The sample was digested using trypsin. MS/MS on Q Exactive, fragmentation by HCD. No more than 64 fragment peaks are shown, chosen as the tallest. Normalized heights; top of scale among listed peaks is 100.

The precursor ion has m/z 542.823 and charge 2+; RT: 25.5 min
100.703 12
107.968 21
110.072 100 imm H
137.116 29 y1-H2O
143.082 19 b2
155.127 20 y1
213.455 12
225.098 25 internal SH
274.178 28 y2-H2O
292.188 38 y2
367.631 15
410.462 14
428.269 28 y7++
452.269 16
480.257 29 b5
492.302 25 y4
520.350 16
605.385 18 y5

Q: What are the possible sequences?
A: AASHLLSIHK[Label:13C(6)15N(2)]
Probability correct: 99%
Could also be: none close

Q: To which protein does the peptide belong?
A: Gem-associated protein 5 (GEMIN5, Q8TEQ6), residues 981 to 990.

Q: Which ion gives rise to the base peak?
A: m/z 110.072 is labelled imm H, which refers to the immonium ion of histidine.

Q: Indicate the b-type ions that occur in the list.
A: b2 and b5.